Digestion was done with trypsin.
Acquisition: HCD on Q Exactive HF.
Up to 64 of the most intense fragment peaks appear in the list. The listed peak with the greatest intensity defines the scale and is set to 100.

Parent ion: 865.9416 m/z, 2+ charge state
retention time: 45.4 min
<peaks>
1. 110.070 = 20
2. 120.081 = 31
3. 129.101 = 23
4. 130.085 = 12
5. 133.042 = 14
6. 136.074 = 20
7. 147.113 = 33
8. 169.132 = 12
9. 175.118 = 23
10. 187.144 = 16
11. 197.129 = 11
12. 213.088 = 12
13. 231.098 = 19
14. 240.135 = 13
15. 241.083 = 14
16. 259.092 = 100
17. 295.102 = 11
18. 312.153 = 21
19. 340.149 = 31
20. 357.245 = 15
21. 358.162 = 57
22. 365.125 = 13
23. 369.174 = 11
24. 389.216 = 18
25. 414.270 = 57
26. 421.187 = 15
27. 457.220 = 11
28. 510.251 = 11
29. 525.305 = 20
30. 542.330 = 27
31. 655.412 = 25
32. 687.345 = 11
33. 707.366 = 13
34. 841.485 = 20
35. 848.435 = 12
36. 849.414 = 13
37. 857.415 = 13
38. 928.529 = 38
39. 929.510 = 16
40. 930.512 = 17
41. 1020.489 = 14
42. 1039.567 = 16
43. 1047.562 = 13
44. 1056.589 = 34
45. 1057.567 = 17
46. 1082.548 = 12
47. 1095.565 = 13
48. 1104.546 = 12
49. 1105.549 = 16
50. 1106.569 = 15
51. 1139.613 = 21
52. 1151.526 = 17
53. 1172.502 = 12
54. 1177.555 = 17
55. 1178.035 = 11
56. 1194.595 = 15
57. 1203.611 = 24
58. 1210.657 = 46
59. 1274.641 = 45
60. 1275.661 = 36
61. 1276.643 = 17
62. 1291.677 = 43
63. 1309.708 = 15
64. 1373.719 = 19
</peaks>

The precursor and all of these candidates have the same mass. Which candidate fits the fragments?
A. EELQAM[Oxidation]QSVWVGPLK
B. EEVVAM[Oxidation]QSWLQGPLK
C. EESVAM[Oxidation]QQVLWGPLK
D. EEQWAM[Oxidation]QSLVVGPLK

B, that is, EEVVAM[Oxidation]QSWLQGPLK. Compare the matched b and y ions: 4 for A, 13 for B, 4 for C and 4 for D.

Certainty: high, 99%
Fragment ions: 129.101 [y1-H2O], 130.085 [y1-NH3], 147.113 [y1], 231.098 [a2], 241.083 [b2-H2O], 259.092 [b2], 340.149 [b3-H2O], 357.245 [y3], 358.162 [b3], 414.270 [y4], 510.251 [b5-H2O], 525.305 [y5-NH3], 542.330 [y5], 655.412 [y6], 841.485 [y7], 857.415 [precursor-NH3^2+], 928.529 [y8], 1039.567 [y9-NH3], 1056.589 [y9], 1139.613 [y10-CH4SO], 1203.611 [y10], 1210.657 [y11-CH4SO], 1274.641 [y11], 1373.719 [y12]